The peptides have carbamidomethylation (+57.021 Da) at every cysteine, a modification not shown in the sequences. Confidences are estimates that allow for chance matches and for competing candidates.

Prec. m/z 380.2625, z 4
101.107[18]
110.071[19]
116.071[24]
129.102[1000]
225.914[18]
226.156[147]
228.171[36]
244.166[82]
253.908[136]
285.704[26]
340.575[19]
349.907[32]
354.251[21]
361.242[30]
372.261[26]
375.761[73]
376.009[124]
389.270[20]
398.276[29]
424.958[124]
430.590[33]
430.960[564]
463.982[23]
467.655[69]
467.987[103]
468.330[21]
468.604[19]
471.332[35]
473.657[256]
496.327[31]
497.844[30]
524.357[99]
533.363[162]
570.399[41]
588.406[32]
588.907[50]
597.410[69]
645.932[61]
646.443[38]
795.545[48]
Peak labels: 129.102 (y1-H2O), 430.960 (y12^3), 473.657 (y13^3), 533.363 (y10^2), 226.156 (y2-H2O), 376.009 (prec-NH3^4), 524.357 (b5), 244.166 (y2), 375.761 (prec-H2O^4), 597.410 (y11^2), 645.932 (y12^2), 795.545 (y7), 570.399 (y5), 228.171 (b2), 471.332 (y4), 349.907 (b10^3), 496.327 (internal-PKAAK), 497.844 (y9^2), 398.276 (y7^2), 372.261 (y3), 285.704 (y5^2), 354.251 (y3-H2O), 101.107 (immonium K)
Candidates, best first:
#1 VKPKAAKPKVVKPK: firm, 99%
Molecular formula: C72H132N20O15
From protein: Histone H1.2 (H1-2, P16403)
Protein's organism: Homo sapiens
Neutral mass: 1517.021 Da
Stretches of unproven order: A6-K7, P8-K9, P13-K14

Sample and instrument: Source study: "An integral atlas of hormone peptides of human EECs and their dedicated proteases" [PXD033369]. The sample derives from Homo sapiens. The sample: genotype: CPE knockout. Note that the peptides were measured with no protease digestion. Instrument = Orbitrap Exploris 480.